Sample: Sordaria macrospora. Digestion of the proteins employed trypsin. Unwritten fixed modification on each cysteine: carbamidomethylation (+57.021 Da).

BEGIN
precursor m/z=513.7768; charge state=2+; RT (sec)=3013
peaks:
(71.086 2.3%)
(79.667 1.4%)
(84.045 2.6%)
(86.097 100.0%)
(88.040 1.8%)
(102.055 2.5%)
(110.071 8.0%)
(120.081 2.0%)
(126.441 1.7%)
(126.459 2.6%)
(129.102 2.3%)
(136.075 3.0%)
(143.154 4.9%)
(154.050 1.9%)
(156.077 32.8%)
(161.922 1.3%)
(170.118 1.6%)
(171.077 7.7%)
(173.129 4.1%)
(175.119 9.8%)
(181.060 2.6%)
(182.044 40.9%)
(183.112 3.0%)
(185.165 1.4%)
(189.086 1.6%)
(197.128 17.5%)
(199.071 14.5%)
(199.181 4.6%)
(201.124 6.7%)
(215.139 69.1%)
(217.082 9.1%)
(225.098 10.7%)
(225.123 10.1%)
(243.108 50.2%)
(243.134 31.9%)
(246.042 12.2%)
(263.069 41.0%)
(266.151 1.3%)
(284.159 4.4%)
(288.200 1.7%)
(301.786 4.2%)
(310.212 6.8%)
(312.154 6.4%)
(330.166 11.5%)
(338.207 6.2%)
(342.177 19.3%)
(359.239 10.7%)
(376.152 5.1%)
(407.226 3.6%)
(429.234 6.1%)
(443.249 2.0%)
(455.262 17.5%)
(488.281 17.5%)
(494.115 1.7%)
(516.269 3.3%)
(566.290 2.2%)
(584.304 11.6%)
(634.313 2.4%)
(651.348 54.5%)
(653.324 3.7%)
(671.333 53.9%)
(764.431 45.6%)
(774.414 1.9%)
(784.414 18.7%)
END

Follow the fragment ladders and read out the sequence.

Charge 2+ and m/z 513.7768 put the neutral mass of the precursor at 1025.539 Da.

Reading the y ions from the C-terminus, with water plus a proton (19.018) as the start:
y1 156.077: +137.059 = H
y2 243.108: +87.031 = S
y3 342.177: +99.069 = V
y4 455.262: +113.085 = L/I
y5 584.304: +129.042 = E
y6 671.333: +87.029 = S
y7 784.414: +113.081 = L/I
Spacing between the final y ion and MH+: 242.13 = a mass that would fit E + L/I, or K + N

For the b series, read from the N-terminus and start from a proton (1.007):
b2 243.134: +242.127 = a mass that would fit E + L/I, or K + N
b4 443.249: +200.115 = a mass that would fit L/I + S, or T + V

Putting the steps together: [242.127]LSELVSH. This is not a full sequence. Each L may be isoleucine.

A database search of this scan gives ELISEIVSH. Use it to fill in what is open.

Gap 242.127 -> EL (242.127)
Total: 1025.539 Da calculated, 1025.539 Da from the precursor.

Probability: 99%
What each peak is:
mz,ion
156.077,y1
243.108,y2
342.177,y3
455.262,y4
584.304,y5
671.333,y6
784.414,y7
243.134,b2
443.249,b4
225.098,y2-18
566.290,y5-18
653.324,y6-18
225.123,b2-18
338.207,b3-18
102.055,a1
215.139,a2
173.129,internal IS-28
183.112,internal IS-18
189.086,internal SE-28
199.071,internal SE-18
201.124,internal IS
217.082,internal SE
312.154,internal ISE-18
330.166,internal ISE
429.234,internal SEIV
84.045,imm. E-18
86.097,imm. L/I
110.071,imm. H